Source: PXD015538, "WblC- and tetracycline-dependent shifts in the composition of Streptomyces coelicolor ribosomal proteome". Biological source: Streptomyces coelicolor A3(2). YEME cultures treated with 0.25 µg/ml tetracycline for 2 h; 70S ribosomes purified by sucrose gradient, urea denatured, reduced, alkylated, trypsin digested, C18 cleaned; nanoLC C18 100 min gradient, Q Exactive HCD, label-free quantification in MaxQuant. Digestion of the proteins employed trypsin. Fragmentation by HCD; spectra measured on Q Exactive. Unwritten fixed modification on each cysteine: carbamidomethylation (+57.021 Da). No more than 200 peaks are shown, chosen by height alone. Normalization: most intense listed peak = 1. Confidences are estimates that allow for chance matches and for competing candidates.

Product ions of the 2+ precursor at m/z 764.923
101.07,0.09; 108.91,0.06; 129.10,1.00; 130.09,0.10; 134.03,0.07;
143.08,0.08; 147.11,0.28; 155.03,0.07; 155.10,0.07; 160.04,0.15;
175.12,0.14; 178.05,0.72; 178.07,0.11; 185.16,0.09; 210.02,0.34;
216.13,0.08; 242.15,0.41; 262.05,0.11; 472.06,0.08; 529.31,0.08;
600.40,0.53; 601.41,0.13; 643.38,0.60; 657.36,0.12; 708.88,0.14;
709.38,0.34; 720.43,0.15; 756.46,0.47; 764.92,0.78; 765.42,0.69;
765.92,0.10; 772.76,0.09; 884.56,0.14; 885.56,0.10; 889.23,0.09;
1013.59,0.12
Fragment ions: 175.12 [y1], 643.38 [y6], 756.46 [y7], 884.56 [y8], 1013.59 [y9], 657.36 [y12^2+], 216.13 [b2], 764.92 [prec^2+], 101.07 [immonium Q], 765.42 [prec^2+ M+1], 765.92 [prec^2+ M+2], 885.56 [y8 M+1]
Assignment: SKGDQEKLGVAIQR
Match confidence: 90%
Modifications: none
Theoretical neutral mass: 1527.8369 Da
Share of listed intensity explained: 39%
Backbone bonds with an ion: 6 of 13
Source protein: Elongation factor G 1 (fusA, P40173)
Location: 429-442
Precursor neutral mass: 1527.831 Da
Order not shown by the fragments: S1-K2, G3-Q5, G9-Q13